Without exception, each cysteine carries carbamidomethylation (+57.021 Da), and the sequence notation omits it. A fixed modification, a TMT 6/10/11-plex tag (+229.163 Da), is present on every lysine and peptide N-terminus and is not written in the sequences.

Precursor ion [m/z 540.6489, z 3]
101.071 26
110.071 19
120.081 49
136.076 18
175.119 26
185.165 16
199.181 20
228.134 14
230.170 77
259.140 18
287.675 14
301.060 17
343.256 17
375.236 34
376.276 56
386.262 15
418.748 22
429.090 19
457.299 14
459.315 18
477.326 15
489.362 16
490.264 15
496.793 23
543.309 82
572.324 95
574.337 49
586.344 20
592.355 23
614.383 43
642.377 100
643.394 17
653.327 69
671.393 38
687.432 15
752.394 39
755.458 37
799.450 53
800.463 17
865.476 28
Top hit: GAQGVILVYDVTR
Match confidence: 0.99
Molecular formula: C70[13C]4H123N18[15N]O21
Calculated monoisotopic mass: 1618.9245 Da
Error: +0.2 ppm
Intensity explained: 47%
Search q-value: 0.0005
Measured neutral mass: 1618.925 Da
Order not shown by the fragments: G1-G4, V11-T12
Peak identities: 101.071 (Imm-Q), 136.076 (Imm-Y), 175.119 (y(1)), 230.170 (intact tag), 259.140 (y(2)-NH3), 375.236 (y(3)), 490.264 (y(4)), 543.309 (b(4)), 614.383 (a(5)), 642.377 (b(5)), 653.327 (y(5)), 752.394 (y(6)), 755.458 (b(6)), 865.476 (y(7))

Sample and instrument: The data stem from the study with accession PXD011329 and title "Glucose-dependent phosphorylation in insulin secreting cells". Derived from Rattus norvegicus. Sample details: strain: INS-1E; material: cell lysate; medium: Krebs-Ringer bicarbonate HEPES buffer; multiplexed conditions: high glucose 16.7 mM and low glucose 2.5 mM at 5, 30 and 60 min. Enzyme: trypsin. Which instrument? LTQ Orbitrap Elite.